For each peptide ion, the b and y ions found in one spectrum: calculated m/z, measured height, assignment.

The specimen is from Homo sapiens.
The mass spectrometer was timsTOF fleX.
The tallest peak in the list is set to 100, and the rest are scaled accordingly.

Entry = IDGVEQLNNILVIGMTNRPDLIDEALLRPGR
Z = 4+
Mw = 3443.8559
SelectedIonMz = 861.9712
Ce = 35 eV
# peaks
286.140|79 "b3"
329.193|40 "y3"
385.208|24 "b4"
485.294|49 "y4"
514.251|50 "b5"
598.378|48 "y5"
626.872|100 "y11^2+"
642.309|44 "b6"
755.393|59 "b7"
869.436|47 "b8"
983.479|33 "b9"
991.030|57 "b18^2+"
1012.539|50 "y18^2+"
1069.081|66 "y19^2+"
1096.563|18 "b10"
1118.615|58 "y20^2+"
1175.157|55 "y21^2+"
1402.284|18 "y25^2+"
//

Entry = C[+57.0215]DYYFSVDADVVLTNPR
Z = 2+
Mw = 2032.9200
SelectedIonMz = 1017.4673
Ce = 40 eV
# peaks
386.215|90 "y3"
439.128|70 "b3"
487.262|100 "y4"
600.346|71 "y5"
602.192|48 "b4"
699.415|14 "y6"
749.260|84 "b5"
798.483|58 "y7"
913.510|65 "y8"
935.360|39 "b7"
1099.574|48 "y10"
1121.424|29 "b9"
1198.643|41 "y11"
1285.675|30 "y12"
1335.520|38 "b11"
1648.720|12 "b14"
//

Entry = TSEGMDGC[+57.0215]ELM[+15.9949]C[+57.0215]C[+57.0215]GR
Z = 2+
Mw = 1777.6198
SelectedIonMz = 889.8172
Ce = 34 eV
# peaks
392.171|45 "y3"
506.192|93 "b5"
621.218|71 "b6"
699.237|100 "y5"
941.364|17 "y7"
1158.416|16 "y9"
1461.505|74 "y12"
//